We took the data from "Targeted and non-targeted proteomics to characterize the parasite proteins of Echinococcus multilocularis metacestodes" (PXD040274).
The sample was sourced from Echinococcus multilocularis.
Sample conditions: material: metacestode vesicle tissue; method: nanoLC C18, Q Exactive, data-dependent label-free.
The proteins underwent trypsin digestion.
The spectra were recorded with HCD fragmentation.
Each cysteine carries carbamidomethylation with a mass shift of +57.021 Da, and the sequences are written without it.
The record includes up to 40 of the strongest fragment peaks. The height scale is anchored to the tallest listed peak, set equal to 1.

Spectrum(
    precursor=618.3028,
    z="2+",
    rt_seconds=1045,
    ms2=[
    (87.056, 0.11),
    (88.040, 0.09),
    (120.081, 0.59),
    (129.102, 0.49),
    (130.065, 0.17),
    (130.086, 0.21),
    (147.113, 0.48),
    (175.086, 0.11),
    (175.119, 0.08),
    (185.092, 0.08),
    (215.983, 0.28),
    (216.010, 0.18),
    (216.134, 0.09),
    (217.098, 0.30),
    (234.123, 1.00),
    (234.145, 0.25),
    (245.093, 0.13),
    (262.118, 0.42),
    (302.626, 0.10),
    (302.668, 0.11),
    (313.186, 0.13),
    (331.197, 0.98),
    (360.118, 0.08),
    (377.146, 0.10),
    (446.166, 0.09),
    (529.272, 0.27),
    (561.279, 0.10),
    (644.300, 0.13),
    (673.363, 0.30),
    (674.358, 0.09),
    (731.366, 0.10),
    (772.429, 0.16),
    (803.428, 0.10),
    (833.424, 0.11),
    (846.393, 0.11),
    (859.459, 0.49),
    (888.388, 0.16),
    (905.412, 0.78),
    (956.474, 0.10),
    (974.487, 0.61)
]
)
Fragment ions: 87.056 = a1 | 88.040 = immonium D | 120.081 = immonium F | 129.102 = y1-18 | 130.086 = y1-17 | 147.113 = y1 | 185.092 = internal PS | 216.134 = y2-18 | 234.123 = a2 | 234.145 = y2 | 245.093 = b2-17 | 262.118 = b2 | 313.186 = y3-18 | 331.197 = y3 | 360.118 = b3-17 | 377.146 = b3 | 446.166 = b4-18 | 561.279 = y10^2 | 673.363 = y6 | 772.429 = y7 | 859.459 = y8 | 888.388 = b8-17 | 905.412 = b8 | 956.474 = y9-18 | 974.487 = y9
Best hit: NFDSVARDPSK (confidence 99%)
Modifications: none | Calculated monoisotopic mass: 1234.5942 Da | Precursor error: -2.6 ppm | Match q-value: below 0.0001 | Species: Echinococcus multilocularis | Neutral mass: 1234.591 Da